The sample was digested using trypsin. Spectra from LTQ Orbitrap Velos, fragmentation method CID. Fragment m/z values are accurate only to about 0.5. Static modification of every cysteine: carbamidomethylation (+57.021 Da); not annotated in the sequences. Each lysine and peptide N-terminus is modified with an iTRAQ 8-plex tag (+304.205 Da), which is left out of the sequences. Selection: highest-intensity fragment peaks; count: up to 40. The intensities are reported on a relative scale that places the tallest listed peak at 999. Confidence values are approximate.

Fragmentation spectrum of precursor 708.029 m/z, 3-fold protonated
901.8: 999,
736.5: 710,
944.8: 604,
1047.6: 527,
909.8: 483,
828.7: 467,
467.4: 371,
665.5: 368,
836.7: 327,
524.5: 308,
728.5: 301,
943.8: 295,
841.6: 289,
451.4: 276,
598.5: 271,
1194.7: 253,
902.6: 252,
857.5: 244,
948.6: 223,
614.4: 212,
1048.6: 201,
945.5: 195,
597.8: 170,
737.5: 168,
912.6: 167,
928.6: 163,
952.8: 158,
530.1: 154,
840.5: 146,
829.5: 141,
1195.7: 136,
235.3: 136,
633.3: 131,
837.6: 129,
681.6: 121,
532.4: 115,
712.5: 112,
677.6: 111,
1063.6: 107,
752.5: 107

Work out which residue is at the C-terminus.
Lysine, K.

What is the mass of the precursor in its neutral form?
From (m/z − 1.00728) × 3 we get 2121.065 Da.

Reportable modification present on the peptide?
Yes, namely dioxidation on M12.

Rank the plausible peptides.
TCVAPDVFAENM[Dioxidation]K
Estimated probability: 0.90

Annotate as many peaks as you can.
736.5: b4, 1047.6: b7, 665.5: b3, 836.7: b12++, 524.5: b7++, 728.5: y3, 451.4: y1, 1194.7: b8, 857.5: y4, 948.6: b6, 614.4: y2, 1048.6: b7 isotope, 597.8: b8++, 737.5: b4 isotope, 928.6: y5, 840.5: y4-NH3, 1195.7: b8 isotope, 633.3: b9++

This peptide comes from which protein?
Hydroxymethylglutaryl-CoA synthase, cytoplasmic (Hmgcs1, P17425, Rattus norvegicus), residues 416 to 428.

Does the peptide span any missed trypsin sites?
It has none.